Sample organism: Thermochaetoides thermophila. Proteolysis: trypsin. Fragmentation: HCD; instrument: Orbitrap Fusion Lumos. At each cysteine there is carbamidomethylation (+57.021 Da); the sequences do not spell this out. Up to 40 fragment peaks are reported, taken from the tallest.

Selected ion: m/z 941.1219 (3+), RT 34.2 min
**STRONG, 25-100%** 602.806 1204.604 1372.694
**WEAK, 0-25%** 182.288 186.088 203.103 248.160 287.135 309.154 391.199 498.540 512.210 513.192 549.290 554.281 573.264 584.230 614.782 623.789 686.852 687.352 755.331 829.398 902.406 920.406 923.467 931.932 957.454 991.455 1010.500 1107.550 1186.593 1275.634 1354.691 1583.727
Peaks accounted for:
| m/z | ion |
|---|---|
| 248.160 | y2 |
| 549.290 | y5 |
| 923.467 | y9 |
| 1010.500 | y10 |
| 1107.550 | y11 |
| 554.281 | y11++ |
| 1204.604 | y12 |
| 602.806 | y12++ |
| 1275.634 | y13 |
| 1372.694 | y14 |
| 686.852 | y14++ |
| 920.406 | b10 |
| 991.455 | b11 |
| 1186.593 | y12-H2O |
| 1354.691 | y14-H2O |
| 512.210 | b6-H2O |
| 513.192 | b6-NH3 |
| 584.230 | b7-NH3 |
| 755.331 | b9-H2O |
| 902.406 | b10-H2O |
| 186.088 | int. AN |
| 203.103 | int. TT |
| 287.135 | int. TGQ |
| 391.199 | int. AATF |
| 687.352 | y14++ 13C |
Shortlist:
* EGSANAAATFAATTGQPAPPSATTTATETK [0.90]
Modified residues: none | Theoretical neutral mass: 2820.3414 Da | Intensity explained: 89% | Protein match: Translocation protein SEC62 (CTHT_0038490, G0S8L3)